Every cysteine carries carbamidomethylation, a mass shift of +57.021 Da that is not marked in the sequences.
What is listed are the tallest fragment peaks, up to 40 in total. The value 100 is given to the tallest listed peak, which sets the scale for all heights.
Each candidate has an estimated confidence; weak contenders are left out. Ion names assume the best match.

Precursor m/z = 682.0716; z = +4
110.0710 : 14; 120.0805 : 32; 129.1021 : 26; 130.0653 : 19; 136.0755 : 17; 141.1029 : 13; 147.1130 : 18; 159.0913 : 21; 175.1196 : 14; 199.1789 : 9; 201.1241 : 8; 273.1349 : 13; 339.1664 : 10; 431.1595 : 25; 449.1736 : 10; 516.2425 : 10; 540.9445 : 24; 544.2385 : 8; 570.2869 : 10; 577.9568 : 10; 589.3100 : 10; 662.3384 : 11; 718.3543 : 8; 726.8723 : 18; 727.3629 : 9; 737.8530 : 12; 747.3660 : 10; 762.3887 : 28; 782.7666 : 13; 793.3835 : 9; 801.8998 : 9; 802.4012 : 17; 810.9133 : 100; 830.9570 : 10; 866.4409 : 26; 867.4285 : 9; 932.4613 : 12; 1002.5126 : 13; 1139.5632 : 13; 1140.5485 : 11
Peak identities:
mz,ion
110.0710,immonium H
129.1021,y1-H2O
147.1130,y1
159.0913,immonium W
431.1595,b4-H2O
449.1736,b4
540.9445,y14+++
544.2385,b5-H2O
570.2869,y9++
589.3100,y5
662.3384,y11++
718.3543,y12-NH3++
726.8723,y12++
762.3887,y13++
801.8998,y14-H2O++
802.4012,y14-NH3++
810.9133,y14++
866.4409,y15-NH3++
932.4613,y16++
1002.5126,y8
1139.5632,y9
Best hit: ETAM[Oxidation]INWDQPAEAIHNWIRGNDK
ID confidence: 0.90
Close rivals: n/a
Formula: C118H177N35O38S | Monoisotopic mass: 2724.2714 Da | Precursor error: -5.2 ppm | Explained intensity: 64% | Backbone bonds with an ion: 10 of 22 | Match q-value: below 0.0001 | Source protein: Cytosolic 10-formyltetrahydrofolate dehydrogenase (Aldh1l1, Q8R0Y6) | Residues: 207-229 | Observed mass: 2724.257 Da | Stretches of unproven order: E1-M4, I5-W7, D8-Q9, A13-I14, N16-I18, R19-D22

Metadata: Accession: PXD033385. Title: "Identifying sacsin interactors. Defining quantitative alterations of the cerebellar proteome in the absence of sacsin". The study covers Homo sapiens and Mus musculus. Sample conditions: strain: C57BL/6; material: cerebellum; genotype: Sacs knockout; extract: whole tissue lysate (8 M urea); method: Orbitrap Exploris 480. Proteolytic enzyme: trypsin. Fragmented by HCD.